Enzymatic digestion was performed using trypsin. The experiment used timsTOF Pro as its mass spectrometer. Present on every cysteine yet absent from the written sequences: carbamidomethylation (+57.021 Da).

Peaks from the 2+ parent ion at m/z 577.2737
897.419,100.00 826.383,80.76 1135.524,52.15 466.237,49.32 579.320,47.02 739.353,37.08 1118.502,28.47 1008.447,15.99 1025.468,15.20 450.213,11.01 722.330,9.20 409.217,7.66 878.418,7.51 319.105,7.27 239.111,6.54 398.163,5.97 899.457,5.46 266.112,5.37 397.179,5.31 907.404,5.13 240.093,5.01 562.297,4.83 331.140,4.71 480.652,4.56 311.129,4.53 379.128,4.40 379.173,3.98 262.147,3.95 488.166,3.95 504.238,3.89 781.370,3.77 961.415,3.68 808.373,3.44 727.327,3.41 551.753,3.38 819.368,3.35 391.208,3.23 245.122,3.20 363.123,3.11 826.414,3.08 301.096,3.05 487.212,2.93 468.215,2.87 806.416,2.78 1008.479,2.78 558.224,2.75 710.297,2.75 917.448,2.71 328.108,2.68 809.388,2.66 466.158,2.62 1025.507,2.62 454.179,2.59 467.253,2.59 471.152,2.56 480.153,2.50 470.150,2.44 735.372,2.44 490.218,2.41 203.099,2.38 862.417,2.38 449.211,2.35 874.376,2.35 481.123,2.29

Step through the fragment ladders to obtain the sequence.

The precursor ion at m/z 577.2737 carries charge 2+, so its neutral mass is 1152.533 Da.

The y ions, taken from the C-terminus, build up from water plus a proton (19.018):
y2 262.147: +243.129 = possibly D + K, or R + S
y3 409.217: +147.070 = F
y4 466.237: +57.020 = G
y5 579.320: +113.083 = L/I
y6 739.353: +160.033 = C(+57.02)
y7 826.383: +87.030 = S
y8 897.419: +71.036 = A
y9 1025.468: +128.049 = Q
Gap from the last y ion to MH+: 128.07 = Q

Sequence with mass gaps: QQASCLGF[gap 243.129]. L = Leu or Ile.

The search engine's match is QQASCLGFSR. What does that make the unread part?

243.129 = SR (calculated 243.133)
Total: 1152.535 Da calculated, 1152.533 Da from the precursor.

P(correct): 99%
Peak assignments: b2-18 (239.11), b2-17 (240.09), y2-17 (245.12), y2 (262.15), internal-ASC-18 (301.10), b3-17 (311.13), internal-ASC (319.11), internal-CLG (331.14), y3-18 (391.21), b4-18 (397.18), b4-17 (398.16), y3 (409.22), y8^2 (449.21), y4 (466.24), y9-18^2 (504.24), y5-17 (562.30), y5 (579.32), y6-17 (722.33), y6 (739.35), y7-18 (808.37), y7 (826.38), b8-18 (874.38), y8 (897.42), b9-18 (961.42), y9-17 (1008.45), y9 (1025.47)